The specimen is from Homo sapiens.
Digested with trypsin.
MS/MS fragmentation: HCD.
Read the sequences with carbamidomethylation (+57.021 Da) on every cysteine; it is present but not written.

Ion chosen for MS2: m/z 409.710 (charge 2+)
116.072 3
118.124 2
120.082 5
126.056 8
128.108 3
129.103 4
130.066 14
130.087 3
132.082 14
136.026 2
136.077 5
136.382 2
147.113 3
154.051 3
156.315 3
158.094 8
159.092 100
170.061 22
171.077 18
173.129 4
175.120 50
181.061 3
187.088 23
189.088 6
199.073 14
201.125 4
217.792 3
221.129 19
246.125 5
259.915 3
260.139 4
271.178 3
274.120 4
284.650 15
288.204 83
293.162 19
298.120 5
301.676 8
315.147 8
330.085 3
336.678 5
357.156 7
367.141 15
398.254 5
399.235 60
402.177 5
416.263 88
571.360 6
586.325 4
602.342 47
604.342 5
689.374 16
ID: ESWQLR
Confidence: 90%
PTMs: none
Formula: C36H55N11O11
Theoretical neutral mass: 817.4083 Da
Matched intensity: 69%
Backbone bonds with an ion: 5 of 5
Protein: Anaphase-promoting complex subunit 1 (ANAPC1, Q9H1A4)
Explained peaks: 175.12 is y1; 288.20 is y2; 416.26 is y3; 602.34 is y4; 301.68 is y4^2; 689.37 is y5; 158.09 is y1-17; 271.18 is y2-17; 398.25 is y3-18; 399.24 is y3-17; 293.16 is y4-17^2; 336.68 is y5-17^2; 199.07 is b2-18; 189.09 is a2; 246.13 is int(SW-28); 274.12 is int(SW); 315.15 is int(WQ); 402.18 is int(SWQ); 159.09 is imm. W